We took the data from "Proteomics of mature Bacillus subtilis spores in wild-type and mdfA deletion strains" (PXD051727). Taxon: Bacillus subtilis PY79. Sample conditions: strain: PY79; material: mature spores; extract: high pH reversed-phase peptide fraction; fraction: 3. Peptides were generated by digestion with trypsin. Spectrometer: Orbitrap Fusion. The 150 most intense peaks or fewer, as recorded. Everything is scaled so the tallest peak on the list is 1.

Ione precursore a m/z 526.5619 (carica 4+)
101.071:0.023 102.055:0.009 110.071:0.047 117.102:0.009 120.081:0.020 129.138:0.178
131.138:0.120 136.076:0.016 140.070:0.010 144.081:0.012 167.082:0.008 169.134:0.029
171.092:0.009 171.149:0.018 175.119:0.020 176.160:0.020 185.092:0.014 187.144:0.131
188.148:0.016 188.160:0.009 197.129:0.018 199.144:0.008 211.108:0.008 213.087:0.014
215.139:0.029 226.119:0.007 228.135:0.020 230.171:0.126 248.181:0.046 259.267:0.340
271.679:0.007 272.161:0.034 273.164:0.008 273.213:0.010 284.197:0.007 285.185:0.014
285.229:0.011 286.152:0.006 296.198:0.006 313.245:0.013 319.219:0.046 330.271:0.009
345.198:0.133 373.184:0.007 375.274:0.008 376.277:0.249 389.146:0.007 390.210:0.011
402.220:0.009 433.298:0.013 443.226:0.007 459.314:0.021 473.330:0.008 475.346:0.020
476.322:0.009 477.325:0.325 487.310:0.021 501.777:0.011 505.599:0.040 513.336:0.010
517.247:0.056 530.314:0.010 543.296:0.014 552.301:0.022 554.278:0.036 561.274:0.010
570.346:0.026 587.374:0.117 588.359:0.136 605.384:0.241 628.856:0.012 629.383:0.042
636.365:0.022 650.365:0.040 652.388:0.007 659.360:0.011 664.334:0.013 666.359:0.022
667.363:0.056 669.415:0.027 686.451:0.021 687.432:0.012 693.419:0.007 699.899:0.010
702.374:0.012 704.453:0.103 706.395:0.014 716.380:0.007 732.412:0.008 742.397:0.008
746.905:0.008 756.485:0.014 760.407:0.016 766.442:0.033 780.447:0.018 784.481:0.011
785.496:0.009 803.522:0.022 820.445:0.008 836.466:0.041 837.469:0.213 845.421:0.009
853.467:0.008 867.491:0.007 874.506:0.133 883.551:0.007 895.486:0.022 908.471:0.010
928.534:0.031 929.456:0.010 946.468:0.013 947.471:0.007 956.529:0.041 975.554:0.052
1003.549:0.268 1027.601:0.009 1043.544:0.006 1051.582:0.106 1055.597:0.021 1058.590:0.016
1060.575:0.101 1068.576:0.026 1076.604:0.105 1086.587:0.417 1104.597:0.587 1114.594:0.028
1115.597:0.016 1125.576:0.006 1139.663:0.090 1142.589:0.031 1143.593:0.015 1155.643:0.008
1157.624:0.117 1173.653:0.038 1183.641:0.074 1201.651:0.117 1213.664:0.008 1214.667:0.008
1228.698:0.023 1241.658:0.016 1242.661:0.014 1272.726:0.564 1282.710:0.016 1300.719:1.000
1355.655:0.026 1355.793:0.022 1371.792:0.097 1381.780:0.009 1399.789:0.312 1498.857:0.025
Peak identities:
- 376.28: y1
- 477.33: y2
- 605.38: y3
- 704.45: y4
- 803.52: y5
- 345.20: b1
- 402.22: b2
- 517.25: b3
- 874.51: b4
- 1003.55: b5
- 1104.60: b6
- 1201.65: b7
- 1300.72: b8
- 1399.79: b9
- 1498.86: b10
- 459.31: y2-18
- 587.37: y3-18
- 588.36: y3-17
- 687.43: y4-17
- 1086.59: b6-18
- 1183.64: b7-18
- 1282.71: b8-18
- 1381.78: b9-18
- 975.55: a5
- 1076.60: a6
- 1173.65: a7
- 1272.73: a8
- 1371.79: a9
- 169.13: PV-28 internal
- 171.15: VV-28 internal
- 197.13: PV internal
- 199.14: VV internal
- 228.14: VQ internal
- 296.20: PVV internal
- 487.31: K[+229.1629]E internal
- 530.31: GDK[+229.1629] internal
- 659.36: GDK[+229.1629]E internal
- 101.07: immonium Q
- 102.06: immonium E
- 230.17: cleaved tag
- 129.14: tag reporter
- 131.14: tag reporter
Proposed sequence: [+229.1629]-N[+0.9840]GDK[+229.1629]ETPVVVQTK[+229.1629] (secure, 99%)
Modified residues: a TMT 6/10/11-plex tag on the N-terminus, deamidation on N1, a TMT 6/10/11-plex tag on K4 and a TMT 6/10/11-plex tag on K13
Formula: C84[13C]12H162N19[15N]3O29
Calculated monoisotopic mass: 2102.2192 Da
Precursor error: -0.3 ppm
Intensity explained: 68%
Precursor neutral mass: 2102.218 Da
Residues whose order the peaks leave open: none